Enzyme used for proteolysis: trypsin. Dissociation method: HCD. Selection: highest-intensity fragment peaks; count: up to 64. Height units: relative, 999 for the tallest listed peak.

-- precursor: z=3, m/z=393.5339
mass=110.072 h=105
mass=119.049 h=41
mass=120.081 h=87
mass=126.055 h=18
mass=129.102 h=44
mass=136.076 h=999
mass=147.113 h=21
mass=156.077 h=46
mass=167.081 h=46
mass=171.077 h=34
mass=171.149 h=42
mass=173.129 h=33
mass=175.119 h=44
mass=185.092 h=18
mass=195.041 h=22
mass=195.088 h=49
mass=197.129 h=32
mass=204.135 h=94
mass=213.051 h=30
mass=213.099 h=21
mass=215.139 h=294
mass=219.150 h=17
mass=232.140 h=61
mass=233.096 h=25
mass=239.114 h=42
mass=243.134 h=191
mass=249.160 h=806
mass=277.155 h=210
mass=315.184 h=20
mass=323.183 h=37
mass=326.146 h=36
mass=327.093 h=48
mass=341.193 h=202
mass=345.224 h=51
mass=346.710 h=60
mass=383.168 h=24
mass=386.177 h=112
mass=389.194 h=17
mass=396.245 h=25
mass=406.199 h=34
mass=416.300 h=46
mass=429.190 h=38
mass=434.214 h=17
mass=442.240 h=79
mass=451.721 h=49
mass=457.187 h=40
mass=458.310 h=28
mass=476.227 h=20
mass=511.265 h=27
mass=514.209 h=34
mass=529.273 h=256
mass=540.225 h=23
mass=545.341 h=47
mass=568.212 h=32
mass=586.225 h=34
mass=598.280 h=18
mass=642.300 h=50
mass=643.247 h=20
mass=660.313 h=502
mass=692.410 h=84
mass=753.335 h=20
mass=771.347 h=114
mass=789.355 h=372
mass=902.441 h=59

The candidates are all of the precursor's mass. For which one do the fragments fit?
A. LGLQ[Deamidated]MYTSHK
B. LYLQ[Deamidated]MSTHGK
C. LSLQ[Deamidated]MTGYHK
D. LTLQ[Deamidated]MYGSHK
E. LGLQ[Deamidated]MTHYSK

B: LYLQ[Deamidated]MSTHGK. Tally of matched b and y ions: 1 for A, 10 for B, 1 for C, 2 for D and 1 for E.

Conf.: 99%
Explained peaks: imm H 110.07, y1-H2O 129.10, imm Y 136.08, y1 147.11, internal HG 195.09, y2 204.14, internal LQ[Deamidated]-CO 215.14, internal TH 239.11, internal LQ[Deamidated] 243.13, a2 249.16, b2 277.16, y3-H2O 323.18, internal STH 326.15, y3 341.19, internal STHG 383.17, y7-H2O^2 386.18, internal YLQ[Deamidated] 406.20, y4 442.24, y8^2 451.72, internal MSTH 457.19, y5-H2O 511.27, y5 529.27, y6-H2O 642.30, y6 660.31, y7-H2O 771.35, y7 789.36, y8 902.44